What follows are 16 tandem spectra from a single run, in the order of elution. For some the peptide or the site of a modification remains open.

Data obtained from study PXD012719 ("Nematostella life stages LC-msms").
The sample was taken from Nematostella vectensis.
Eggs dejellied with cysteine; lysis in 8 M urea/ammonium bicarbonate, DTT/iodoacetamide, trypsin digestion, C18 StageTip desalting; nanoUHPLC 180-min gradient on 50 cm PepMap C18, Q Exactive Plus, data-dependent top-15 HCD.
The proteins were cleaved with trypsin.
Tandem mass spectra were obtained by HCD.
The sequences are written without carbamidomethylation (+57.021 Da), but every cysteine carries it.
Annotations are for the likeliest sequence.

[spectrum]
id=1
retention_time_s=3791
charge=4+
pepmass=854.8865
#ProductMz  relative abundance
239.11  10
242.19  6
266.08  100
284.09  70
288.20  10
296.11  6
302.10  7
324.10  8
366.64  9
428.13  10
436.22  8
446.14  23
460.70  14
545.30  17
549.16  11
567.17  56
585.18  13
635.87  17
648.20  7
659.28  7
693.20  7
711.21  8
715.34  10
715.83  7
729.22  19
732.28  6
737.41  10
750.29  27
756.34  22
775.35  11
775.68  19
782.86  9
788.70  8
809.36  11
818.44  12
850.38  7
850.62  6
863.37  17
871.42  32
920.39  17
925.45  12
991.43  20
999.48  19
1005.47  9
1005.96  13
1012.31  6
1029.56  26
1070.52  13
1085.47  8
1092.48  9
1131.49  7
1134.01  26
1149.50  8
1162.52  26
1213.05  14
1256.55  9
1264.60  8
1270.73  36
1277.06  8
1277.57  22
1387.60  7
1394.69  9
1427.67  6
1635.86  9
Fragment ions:
- y7, 871.42
- b6, 750.29
- y21^2+, 1162.52
- y20^2+, 1134.01
- y24^2+ isotope, 1277.57
- y20^3+, 756.34
- b9, 991.43
- y9, 999.48
- y21^3+ isotope, 775.68
- y4, 545.30
- b8, 920.39
- b7, 863.37
- b8^2+, 460.70
- y22^2+, 1213.05
- y10, 1070.52
- y17^2+, 925.45
- y21^3+, 775.35
- b2, 239.11
- y2, 288.20
- y18^2+, 1005.47
- y14^2+, 782.86
- b6-18^2+, 366.64
- b10, 1092.48
- b11, 1149.50
- y12, 1264.60
- y19^2+, 1085.47
- y7^2+, 436.22
- y24^2+, 1277.06
- prec-17^4+, 850.38
- b11-18, 1131.49
- y13, 1427.67
- prec-17^4+ isotope, 850.62
- b6-18, 732.28
Best match: HTSYTCIGATGPCCATLHYGHAGAPNDQEIR with an M+1 precursor (90%)
Chemical formula: C142H215N45O48S3 | Matched intensity: 45% | Cleavages seen: 18 of 30 | Organism: Nematostella vectensis | Precursor neutral mass: 3415.517 Da (M+1 peak) | Order not fixed by the main ion series: H1-T2, S3-C6, A15-L17, G20-H21, G23-A24, P25-D27, Q28-E29, I30-R31

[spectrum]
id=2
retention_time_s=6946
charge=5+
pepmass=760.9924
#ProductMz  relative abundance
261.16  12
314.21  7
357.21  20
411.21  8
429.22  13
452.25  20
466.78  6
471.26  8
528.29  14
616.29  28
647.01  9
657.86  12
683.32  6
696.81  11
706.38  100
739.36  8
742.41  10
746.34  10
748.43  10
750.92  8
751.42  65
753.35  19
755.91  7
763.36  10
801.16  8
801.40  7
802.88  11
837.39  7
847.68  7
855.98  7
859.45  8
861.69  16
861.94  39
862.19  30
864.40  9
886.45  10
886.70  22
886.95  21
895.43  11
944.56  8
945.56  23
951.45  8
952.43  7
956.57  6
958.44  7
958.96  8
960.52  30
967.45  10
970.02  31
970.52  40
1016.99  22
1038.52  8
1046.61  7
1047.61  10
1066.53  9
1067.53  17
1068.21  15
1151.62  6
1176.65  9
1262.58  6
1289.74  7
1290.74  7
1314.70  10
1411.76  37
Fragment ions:
- y13^2+, 706.38
- y18^2+ isotope, 970.52
- y13, 1411.76
- y18^2+, 970.02
- y9, 960.52
- y3-17, 357.21
- int. PPEK, 452.25
- int. PMSIV, 528.29
- int. IPMS, 429.22
- y12^2+, 657.86
- y2, 261.16
- y7, 748.43
- y12, 1314.70
- y18^3+, 647.01
- y13^3+, 471.26
- b3, 314.21
- y14^2+, 755.91
- y16^2+, 855.98
- b8, 801.40
Best match: TIVGS[+27.9949]VSEFCLH[+15.9949]HTHIPMSIVPPEKPDGLGFINK (5%); TIVGS[+27.9949]VSEFCLHH[+15.9949]THIPMSIVPPEKPDGLGFINK (5%); TIVGS[+27.9949]VSEFCLHHTH[+15.9949]IPMSIVPPEKPDGLGFINK (5%); TIVGS[+27.9949]VSEFCLHHTHIPM[+15.9949]SIVPPEKPDGLGFINK (5%); something unlisted (80%)
Precursor neutral mass: 3799.926 Da

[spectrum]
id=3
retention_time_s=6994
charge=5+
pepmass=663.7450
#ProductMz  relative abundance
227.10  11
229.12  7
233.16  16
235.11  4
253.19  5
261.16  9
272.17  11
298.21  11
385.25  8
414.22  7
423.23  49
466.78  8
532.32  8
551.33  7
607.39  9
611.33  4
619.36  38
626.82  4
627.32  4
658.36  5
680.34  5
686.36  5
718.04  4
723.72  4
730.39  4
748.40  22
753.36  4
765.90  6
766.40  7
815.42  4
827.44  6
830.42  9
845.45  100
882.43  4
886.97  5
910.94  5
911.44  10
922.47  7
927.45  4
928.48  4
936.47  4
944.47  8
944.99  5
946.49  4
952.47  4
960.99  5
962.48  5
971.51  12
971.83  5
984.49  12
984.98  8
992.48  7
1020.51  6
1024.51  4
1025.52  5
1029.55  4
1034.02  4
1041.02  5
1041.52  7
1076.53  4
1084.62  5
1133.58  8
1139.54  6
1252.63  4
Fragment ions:
- y7, 845.45
- y7^2+, 423.23
- y5, 619.36
- y6, 748.40
- int. IF-28, 233.16
- y2, 272.17
- int. PE, 227.10
- b3, 298.21
- int. IF, 261.16
- y4, 532.32
- y3, 385.25
- y7-18^2+, 414.22
- int. LD, 229.12
- y7-18, 827.44
- y17-17^2+, 1024.51
- y6-18, 730.39
- int. FS, 235.11
Best match: LAIFSDK[+42.0106]FQTGLDLEFNKM[+15.9949]NVPESFLPR (20%); LAIFSDKFQTGLDLEFNK[+42.0106]M[+15.9949]NVPESFLPR (10%); [+42.0106]-LAIFSDKFQTGLDLEFNKM[+15.9949]NVPESFLPR (5%); something unlisted (65%)
Precursor neutral mass: 3313.689 Da

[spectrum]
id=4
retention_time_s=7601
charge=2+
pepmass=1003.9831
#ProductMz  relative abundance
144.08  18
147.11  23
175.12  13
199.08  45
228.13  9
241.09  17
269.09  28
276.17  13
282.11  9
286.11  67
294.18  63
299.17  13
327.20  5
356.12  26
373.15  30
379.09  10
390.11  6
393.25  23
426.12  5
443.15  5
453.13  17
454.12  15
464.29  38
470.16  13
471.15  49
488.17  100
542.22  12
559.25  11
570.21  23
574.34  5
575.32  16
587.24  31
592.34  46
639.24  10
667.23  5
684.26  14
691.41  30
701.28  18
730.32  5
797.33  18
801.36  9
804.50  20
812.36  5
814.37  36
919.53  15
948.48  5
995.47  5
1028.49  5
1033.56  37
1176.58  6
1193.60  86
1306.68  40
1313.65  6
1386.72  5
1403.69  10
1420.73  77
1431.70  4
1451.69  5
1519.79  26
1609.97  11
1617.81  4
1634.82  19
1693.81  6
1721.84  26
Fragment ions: -
Best match: unidentified
Precursor neutral mass: 2005.952 Da

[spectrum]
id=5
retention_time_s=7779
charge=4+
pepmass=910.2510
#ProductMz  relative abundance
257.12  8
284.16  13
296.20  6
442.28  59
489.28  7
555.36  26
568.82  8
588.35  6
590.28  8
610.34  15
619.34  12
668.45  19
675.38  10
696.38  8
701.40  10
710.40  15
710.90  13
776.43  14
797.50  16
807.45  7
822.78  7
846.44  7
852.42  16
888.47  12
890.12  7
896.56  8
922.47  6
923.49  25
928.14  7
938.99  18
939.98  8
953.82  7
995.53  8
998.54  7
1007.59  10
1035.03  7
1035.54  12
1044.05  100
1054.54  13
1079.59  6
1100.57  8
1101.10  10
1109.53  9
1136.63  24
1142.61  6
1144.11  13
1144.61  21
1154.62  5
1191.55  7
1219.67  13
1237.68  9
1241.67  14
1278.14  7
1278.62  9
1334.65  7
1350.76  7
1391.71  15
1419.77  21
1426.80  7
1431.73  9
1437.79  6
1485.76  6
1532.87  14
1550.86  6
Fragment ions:
- y19^2+, 1044.05
- y4, 442.28
- y5, 555.36
- b11, 1136.63
- b14-18, 1419.77
- y21^2+ isotope, 1144.61
- y6, 668.45
- y17^2+, 938.99
- y7, 797.50
- b12-18^2+, 610.34
- b14-18^2+, 710.40
- b15-18, 1532.87
- y11, 1241.67
- y21^2+, 1144.11
- b12-18, 1219.67
- y19-17^2+, 1035.54
- y16^2+, 888.47
- b12^2+, 619.34
- b10, 1007.59
- b12, 1237.68
- b11^2+, 568.82
- y8, 896.56
- y19^3+, 696.38
- int. PLTYD, 590.28
- y18^2+, 995.53
- y13, 1426.80
- b13, 1350.76
- b14, 1437.79
- b15, 1550.86
Best match: VLATIATHSLETLSLPLTYDAGKSEEVEILPLGR with an M+1 precursor (99%)
Chemical formula: C163H270N40O53 | Matched intensity: 62% | Cleavages seen: 16 of 33 | Organism: Nematostella vectensis | Precursor neutral mass: 3636.975 Da (M+1 peak) | Order not fixed by the main ion series: V1-L10, Y19-A21, G22-K23, S24-E26, P31-R34

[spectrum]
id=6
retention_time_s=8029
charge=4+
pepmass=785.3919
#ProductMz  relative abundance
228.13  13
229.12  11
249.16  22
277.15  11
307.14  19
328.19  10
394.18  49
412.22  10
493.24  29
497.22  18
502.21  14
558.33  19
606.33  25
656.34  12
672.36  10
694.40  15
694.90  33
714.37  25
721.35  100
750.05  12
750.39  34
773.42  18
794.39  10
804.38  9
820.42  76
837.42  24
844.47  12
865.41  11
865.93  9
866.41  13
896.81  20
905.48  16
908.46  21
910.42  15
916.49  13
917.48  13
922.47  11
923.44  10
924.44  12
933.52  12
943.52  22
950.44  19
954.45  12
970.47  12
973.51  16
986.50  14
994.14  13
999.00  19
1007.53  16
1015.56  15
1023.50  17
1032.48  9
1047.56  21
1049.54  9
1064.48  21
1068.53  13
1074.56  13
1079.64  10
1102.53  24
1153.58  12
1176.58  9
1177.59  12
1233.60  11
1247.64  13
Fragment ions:
- y6, 721.35
- y7, 820.42
- y3, 394.18
- y4, 493.24
- y5, 606.33
- b7, 714.37
- b20^2+, 1102.53
- y9, 1047.56
- y2, 307.14
- y17^2+, 999.00
- int. PFHD, 497.22
- b10-18, 1023.50
- y8-17 isotope, 917.48
- y8-17, 916.49
- b17^2+, 924.44
- y8, 933.52
- y10 isotope, 1177.59
- int. VID, 328.19
- y10, 1176.58
Best match: IVIDGTDPETVPFHDPNLENLVDIVSCK with an M+2 precursor (90%)
Chemical formula: C138H218N34O47S | Matched intensity: 43% | Cleavages seen: 12 of 27 | Precursor neutral mass: 3137.538 Da (M+2 peak) | Order not fixed by the main ion series: I1-D7, P8-V11, P12-N17, C27-K28

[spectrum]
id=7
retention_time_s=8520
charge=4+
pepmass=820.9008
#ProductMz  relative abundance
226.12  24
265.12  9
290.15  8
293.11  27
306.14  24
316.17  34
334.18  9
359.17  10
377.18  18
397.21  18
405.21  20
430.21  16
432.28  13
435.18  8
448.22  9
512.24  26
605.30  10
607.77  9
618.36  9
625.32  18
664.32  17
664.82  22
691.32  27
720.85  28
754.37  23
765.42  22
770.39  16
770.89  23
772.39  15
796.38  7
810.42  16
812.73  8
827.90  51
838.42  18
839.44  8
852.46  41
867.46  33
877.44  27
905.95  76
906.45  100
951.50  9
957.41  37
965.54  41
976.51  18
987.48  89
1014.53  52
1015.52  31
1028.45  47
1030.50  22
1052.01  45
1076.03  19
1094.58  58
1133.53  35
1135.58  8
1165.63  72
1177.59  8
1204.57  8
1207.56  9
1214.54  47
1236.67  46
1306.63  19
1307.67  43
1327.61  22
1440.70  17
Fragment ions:
- y15^2+ isotope, 906.45
- y16^2+, 987.48
- y15^2+, 905.95
- b9, 1014.53
- y13^2+, 827.90
- y9, 1214.54
- y8, 1028.45
- y17^2+, 1052.01
- y7, 957.41
- y18^2+, 1133.53
- b8, 867.46
- y11^2+, 720.85
- y5, 691.32
- y14^2+, 877.44
- int. YE, 293.11
- int. PGLED, 512.24
- b2-17, 226.12
- y12^2+ isotope, 770.89
- b7, 754.37
- y10^2+ isotope, 664.82
- y10, 1327.61
- b11, 1306.63
- int. PGLE, 397.21
- int. PGLEDL, 625.32
- y10^2+, 664.32
- y11, 1440.70
- y12^2+, 770.39
- int. YE-28, 265.12
- y9^2+, 607.77
- b10, 1177.59
- int. YGVD, 435.18
Best match: NKPGLEDLFYEYGVDVLLWAHEHSYER with an M+1 precursor (99%)
Chemical formula: C152H215N37O45 | Matched intensity: 59% | Cleavages seen: 15 of 26 | Organism: Nematostella vectensis | Precursor neutral mass: 3279.574 Da (M+1 peak) | Order not fixed by the main ion series: N1-D7, H21-E22, H23-R27

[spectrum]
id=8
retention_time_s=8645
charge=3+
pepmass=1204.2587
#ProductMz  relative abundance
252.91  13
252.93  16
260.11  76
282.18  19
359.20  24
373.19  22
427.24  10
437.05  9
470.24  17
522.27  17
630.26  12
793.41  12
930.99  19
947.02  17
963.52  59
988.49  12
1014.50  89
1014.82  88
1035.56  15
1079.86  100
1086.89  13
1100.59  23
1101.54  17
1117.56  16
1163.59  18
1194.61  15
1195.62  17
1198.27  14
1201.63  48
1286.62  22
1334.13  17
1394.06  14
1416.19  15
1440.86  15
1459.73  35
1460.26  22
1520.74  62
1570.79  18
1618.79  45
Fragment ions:
- b2, 260.11
- y27^2+, 1520.74
- y9, 963.52
- y11, 1201.63
- y29^2+, 1618.79
- y3, 359.20
- y10, 1100.59
- b3, 373.19
- b4, 470.24
- y4, 522.27
- y24^2+, 1334.13
- y7, 793.41
Best match: VCIPVPLYHCFGMVLGSFACVTHGITAVYPSR with an M+2 precursor (90%)
Chemical formula: C164H250N42O42S4 | Matched intensity: 39% | Cleavages seen: 11 of 31 | Organism: Nematostella vectensis | Precursor neutral mass: 3609.754 Da (M+2 peak) | Order not fixed by the main ion series: V1-C2, P6-Y8, H9-V21, G24-I25, T26-V28, P30-R32

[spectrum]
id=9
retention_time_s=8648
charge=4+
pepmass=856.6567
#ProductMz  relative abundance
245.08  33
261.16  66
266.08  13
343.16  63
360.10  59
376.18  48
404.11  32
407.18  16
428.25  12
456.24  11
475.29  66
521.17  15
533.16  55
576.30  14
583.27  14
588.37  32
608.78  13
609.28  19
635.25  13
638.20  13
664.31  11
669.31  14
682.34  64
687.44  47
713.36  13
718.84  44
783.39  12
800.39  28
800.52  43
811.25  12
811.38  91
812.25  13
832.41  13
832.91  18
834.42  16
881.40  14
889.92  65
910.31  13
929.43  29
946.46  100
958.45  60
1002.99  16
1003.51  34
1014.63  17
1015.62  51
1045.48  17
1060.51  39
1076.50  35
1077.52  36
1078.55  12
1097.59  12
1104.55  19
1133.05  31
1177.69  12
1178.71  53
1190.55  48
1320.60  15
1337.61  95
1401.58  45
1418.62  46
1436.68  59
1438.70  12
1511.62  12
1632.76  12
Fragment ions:
- y16^2+, 946.46
- y11, 1337.61
- b6, 811.38
- y2, 261.16
- y15^2+, 889.92
- b5, 682.34
- int. IDN, 343.16
- b7, 958.45
- y12, 1436.68
- y3, 376.18
- y10, 1190.55
- b12, 1418.62
- b12-17, 1401.58
- y12^2+, 718.84
- y18^2+, 1060.51
- y9, 1076.50
- y8, 929.43
- y7, 800.39
- b10^2+ isotope, 609.28
- y14^2+ isotope, 832.91
- b8, 1045.48
- int. CFV, 407.18
- y17^2+, 1002.99
- y11-17, 1320.60
- y5, 576.30
- b4, 583.27
- y11^2+, 669.31
- y15-17^2+, 881.40
- b10^2+, 608.78
- y14^2+, 832.41
- y6, 713.36
- int. IIDN, 456.24
Best match: KFCFVEFSNGSDIIDNIVFNFESHSIDNK with an M+1 precursor (98%)
Chemical formula: C154H224N38O49S | Matched intensity: 60% | Cleavages seen: 21 of 28 | Organism: Nematostella vectensis | Precursor neutral mass: 3422.598 Da (M+1 peak) | Order not fixed by the main ion series: K1-F4, N9-G10, N16-I17, S25-I26, N28-K29

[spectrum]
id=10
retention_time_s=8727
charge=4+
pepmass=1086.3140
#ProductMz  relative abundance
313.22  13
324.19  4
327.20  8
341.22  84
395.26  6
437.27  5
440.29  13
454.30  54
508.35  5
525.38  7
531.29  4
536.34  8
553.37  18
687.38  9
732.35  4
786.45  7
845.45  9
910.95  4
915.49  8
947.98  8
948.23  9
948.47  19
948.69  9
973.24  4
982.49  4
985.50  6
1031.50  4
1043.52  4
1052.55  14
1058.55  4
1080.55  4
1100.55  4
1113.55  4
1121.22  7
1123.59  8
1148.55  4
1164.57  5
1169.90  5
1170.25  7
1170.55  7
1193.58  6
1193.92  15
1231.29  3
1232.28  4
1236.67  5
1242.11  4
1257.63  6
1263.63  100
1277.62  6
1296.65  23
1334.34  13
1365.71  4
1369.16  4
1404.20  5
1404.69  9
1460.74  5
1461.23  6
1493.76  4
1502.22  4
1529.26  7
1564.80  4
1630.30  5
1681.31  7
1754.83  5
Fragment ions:
- y33^3+, 1263.63
- b3, 341.22
- b4, 454.30
- y34^3+, 1296.65
- b5, 553.37
- y31^3+ isotope, 1193.92
- y9, 1052.55
- y35^3+, 1334.34
- a3, 313.22
- y6, 687.38
- y8, 915.49
- y10, 1123.59
- b5-17, 536.34
- y7, 786.45
- y26^2+, 1529.26
- a5, 525.38
- y17^2+, 985.50
- y31^3+, 1193.58
- y30^3+, 1169.90
- b4-17, 437.27
- y25^2+, 1460.74
- y11, 1236.67
- y24^2+, 1404.20
- y28^2+, 1630.30
- y4, 531.29
- b3-17, 324.19
- y13, 1493.76
- y12, 1365.71
- y14, 1564.80
- y32^3+, 1231.29
Best match: NLLLVPIAFTSDHIETLHELDIEYAQELAHEVGVENIR with an M+1 precursor (95%)
Chemical formula: C195H306N50O62 | Matched intensity: 69% | Cleavages seen: 21 of 37 | Organism: Nematostella vectensis | Precursor neutral mass: 4341.227 Da (M+1 peak) | Order not fixed by the main ion series: N1-L3, F9-T10, S11-D12, E15-D21, I22-Y24, G33-V34, E35-R38

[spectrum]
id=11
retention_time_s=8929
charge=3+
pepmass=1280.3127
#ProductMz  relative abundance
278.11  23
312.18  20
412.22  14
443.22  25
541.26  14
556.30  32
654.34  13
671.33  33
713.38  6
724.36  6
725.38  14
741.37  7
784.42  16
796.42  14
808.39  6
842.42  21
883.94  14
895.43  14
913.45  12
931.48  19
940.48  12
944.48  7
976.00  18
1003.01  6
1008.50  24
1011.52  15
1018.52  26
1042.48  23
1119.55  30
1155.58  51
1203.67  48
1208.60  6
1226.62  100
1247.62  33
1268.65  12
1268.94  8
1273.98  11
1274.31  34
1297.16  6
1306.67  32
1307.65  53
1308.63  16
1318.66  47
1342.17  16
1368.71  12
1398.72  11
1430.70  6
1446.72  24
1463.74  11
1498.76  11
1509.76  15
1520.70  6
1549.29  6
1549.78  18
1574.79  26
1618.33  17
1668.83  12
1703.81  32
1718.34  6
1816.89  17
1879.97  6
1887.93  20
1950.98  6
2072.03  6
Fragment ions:
- b12, 1226.62
- b11, 1155.58
- y11, 1318.66
- prec-17^3+, 1274.31
- y5, 671.33
- y10, 1247.62
- y4, 556.30
- y14, 1703.81
- y23^2+, 1306.67
- y9, 1119.55
- y8, 1018.52
- y13, 1574.79
- y3, 443.22
- y12, 1446.72
- b10, 1042.48
- b8, 842.42
- y2, 312.18
- y16, 1887.93
- y7, 931.48
- y28^2+ isotope, 1549.78
- b19^2+, 976.00
- y15, 1816.89
- y24^2+, 1342.17
- y6, 784.42
- b15, 1509.76
- b20^2+, 1011.52
- int. PSVQ, 412.22
- b17^2+, 883.94
- b9-18, 895.43
- int. PSVQE, 541.26
- b18^2+, 940.48
- b9, 913.45
- prec-18^3+, 1273.98
- y27^2+, 1498.76
- y25^2+, 1398.72
- y16^2+, 944.48
- b7, 741.37
- b18, 1879.97
- y28^2+, 1549.29
- b12-18, 1208.60
- a7, 713.38
- b20-17^2+, 1003.01
- b19, 1950.98
- y18, 2072.03
Best match: GAVFQTHTAELAPSVQELAALEQQAQTSFIDLMHR with an M+1 precursor (99%)
Chemical formula: C168H265N47O54S | Matched intensity: 74% | Cleavages seen: 24 of 34 | Organism: Nematostella vectensis | Precursor neutral mass: 3837.916 Da (M+1 peak) | Order not fixed by the main ion series: G1-H7, P13-V15, Q16-E17, H34-R35

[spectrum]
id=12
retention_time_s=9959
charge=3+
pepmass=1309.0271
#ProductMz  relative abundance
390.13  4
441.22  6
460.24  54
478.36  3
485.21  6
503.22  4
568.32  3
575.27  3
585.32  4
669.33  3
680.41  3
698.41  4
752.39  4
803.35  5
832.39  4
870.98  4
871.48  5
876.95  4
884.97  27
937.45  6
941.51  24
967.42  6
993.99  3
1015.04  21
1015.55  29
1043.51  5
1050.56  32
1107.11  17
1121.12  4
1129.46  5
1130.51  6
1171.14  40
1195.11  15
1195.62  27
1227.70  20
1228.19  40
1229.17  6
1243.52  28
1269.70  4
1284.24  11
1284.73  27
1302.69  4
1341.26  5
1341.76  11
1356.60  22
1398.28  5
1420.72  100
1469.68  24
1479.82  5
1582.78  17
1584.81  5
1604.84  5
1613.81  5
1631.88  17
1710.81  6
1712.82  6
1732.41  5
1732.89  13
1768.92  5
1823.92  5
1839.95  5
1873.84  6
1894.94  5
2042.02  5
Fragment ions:
- y4, 460.24
- b21^2+, 1171.14
- b19^2+, 1050.56
- b18^2+ isotope, 1015.55
- y10, 1243.52
- b16^2+, 884.97
- y12, 1469.68
- b17^2+, 941.51
- y11, 1356.60
- b18^2+, 1015.04
- b22^2+, 1227.70
- b15, 1631.88
- y13, 1582.78
- b20^2+, 1107.11
- b23^2+, 1284.24
- y14, 1710.81
- y17, 2042.02
- b30^2+, 1732.41
- y15, 1823.92
- b16, 1768.92
- y7, 803.35
- y16, 1894.94
- y9, 1129.46
- b6, 585.32
- prec-17^3+, 1302.69
- b7, 698.41
- y5, 575.27
- b7-18, 680.41
Best match: TLEAGLIPFRDFASLHLFALQLLINYYNNDPDTK with an M+2 precursor (90%)
Chemical formula: C183H276N44O52 | Matched intensity: 55% | Cleavages seen: 16 of 33 | Organism: Nematostella vectensis | Precursor neutral mass: 3924.059 Da (M+2 peak) | Order not fixed by the main ion series: T1-L6, P8-L15, P31-K34

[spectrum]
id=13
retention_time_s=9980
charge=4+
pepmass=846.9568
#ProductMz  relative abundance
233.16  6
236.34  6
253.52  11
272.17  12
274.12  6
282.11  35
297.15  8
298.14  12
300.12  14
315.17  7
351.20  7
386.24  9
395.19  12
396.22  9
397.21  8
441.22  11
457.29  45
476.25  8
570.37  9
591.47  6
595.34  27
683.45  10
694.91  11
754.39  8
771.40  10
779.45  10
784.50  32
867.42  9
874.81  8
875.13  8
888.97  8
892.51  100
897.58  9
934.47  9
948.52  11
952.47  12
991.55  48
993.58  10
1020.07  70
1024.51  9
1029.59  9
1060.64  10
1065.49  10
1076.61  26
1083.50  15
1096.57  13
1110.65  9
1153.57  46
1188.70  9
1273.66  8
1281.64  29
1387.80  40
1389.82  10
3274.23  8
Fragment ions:
- y16^2+, 892.51
- y19^2+, 1020.07
- y18^2+, 991.55
- y4, 457.29
- y12, 1387.80
- y7, 784.50
- y16^3+, 595.34
- y20^2+, 1076.61
- b10, 1083.50
- y2, 272.17
- b9, 952.47
- int. PEA, 298.14
- y9, 1060.64
- y14^2+, 779.45
- b8-18, 771.40
- b10-18, 1065.49
- y6, 683.45
- b9-18, 934.47
- y10, 1188.70
- y8, 897.58
- y5, 570.37
- b5-18, 396.22
- b4-18, 297.15
- b4, 315.17
Best match: SLGGVLDFYMFLGPTPEAVAQQYITLIGKPR with an M+3 precursor (99%)
Chemical formula: C158H245N37O43S | Matched intensity: 61% | Cleavages seen: 17 of 30 | Organism: Nematostella vectensis | Precursor neutral mass: 3383.798 Da (M+3 peak) | Order not fixed by the main ion series: S1-G4, V5-Y9, P14-T15, P16-E17, A18-V19, A20-Q21, G28-K29, P30-R31

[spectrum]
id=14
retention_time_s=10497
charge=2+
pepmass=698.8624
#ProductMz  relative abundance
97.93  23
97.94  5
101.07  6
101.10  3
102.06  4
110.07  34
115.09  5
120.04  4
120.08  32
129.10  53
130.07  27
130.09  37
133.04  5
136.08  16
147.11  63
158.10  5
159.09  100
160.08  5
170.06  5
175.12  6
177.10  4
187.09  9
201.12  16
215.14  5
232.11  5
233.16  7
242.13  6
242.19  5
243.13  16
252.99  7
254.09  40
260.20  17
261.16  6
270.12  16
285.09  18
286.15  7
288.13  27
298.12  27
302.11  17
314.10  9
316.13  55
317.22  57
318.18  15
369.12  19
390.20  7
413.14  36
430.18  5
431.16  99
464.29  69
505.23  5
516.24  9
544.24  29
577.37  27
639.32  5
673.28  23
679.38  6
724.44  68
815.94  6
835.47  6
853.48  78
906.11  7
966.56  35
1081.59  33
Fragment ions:
- imm W, 159.09
- b3, 431.16
- y7, 853.48
- y4, 464.29
- y6, 724.44
- y1, 147.11
- y3, 317.22
- b2, 316.13
- y1-18, 129.10
- y1-17, 130.09
- b3-18, 413.14
- y8, 966.56
- y9, 1081.59
- imm F, 120.08
- b4, 544.24
- y5, 577.37
- a2, 288.13
- b2-18, 298.12
- b5, 673.28
- y2, 260.20
- int. WD, 302.11
- int. LE, 243.13
- int. LFG, 318.18
- a4, 516.24
- int. FL-28, 233.16
- int. LEF, 390.20
- int. FL, 261.16
- y7-18, 835.47
- int. LE-28, 215.14
- y2-18, 242.19
- int. DLEF, 505.23
- a1, 102.06
Best match: [+27.9949]-TWDLEFLFGIK (90%)
Chemical formula: C69H97N13O18 | Matched intensity: 76% | Cleavages seen: 9 of 10 | Organism: Nematostella vectensis | Precursor neutral mass: 1395.710 Da | Order not fixed by the main ion series: T1-W2

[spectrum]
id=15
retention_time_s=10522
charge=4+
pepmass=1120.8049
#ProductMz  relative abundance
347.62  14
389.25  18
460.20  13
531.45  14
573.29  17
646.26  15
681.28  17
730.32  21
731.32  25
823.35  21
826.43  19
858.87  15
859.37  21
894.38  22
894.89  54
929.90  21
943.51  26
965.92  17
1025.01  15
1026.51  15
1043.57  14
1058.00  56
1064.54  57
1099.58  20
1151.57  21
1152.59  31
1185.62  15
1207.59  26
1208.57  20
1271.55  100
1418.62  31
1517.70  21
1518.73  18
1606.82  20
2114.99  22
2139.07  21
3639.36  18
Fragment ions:
- y10, 1271.55
- y18^2+, 1058.00
- y11, 1418.62
- b10, 943.51
- y18, 2114.99
- y15-17^2+, 929.90
- y12, 1517.70
- b9-18, 826.43
- b6, 573.29
- b5, 460.20
Best match: GTTAELSALVVQYVNFADQELLPAAATWVFPTYGM[+15.9949]MQYHK with an M+3 precursor (25%); GTTAELSALVVQYVNFADQELLPAAATWVFPTYGMM[+15.9949]QYHK with an M+3 precursor (20%); GTTAELSALVVQYVNFADQELLPAAATWVFP[+15.9949]TYGMMQYHK with an M+3 precursor (10%); something unlisted (45%)
Precursor neutral mass: 4479.190 Da (M+3 peak)

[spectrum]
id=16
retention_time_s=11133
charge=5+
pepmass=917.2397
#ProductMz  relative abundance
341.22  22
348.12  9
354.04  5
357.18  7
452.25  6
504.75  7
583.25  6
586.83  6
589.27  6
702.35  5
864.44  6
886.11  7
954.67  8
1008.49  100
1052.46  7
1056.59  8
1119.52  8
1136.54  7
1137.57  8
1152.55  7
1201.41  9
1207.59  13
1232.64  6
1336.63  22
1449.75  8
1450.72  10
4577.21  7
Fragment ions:
- y8, 1008.49
- b3, 341.22
- y11, 1336.63
- y10, 1207.59
- int. TMD, 348.12
- y9-17, 1119.52
- y9, 1136.54
- int. DLQ, 357.18
- y8^2+, 504.75
- y4, 452.25
Best match: QLVPTMCGMPLNMHLISSMVSDVTMDLQIEAQPSWWSFAK with an M+3 precursor (50%); QLVPTMCGMPLN[+0.9840]MHLISSMVSDVTMDLQIEAQPSWWSFAK with an M+2 precursor (10%); something unlisted (40%)
Precursor neutral mass: 4581.162 Da (M+3 peak)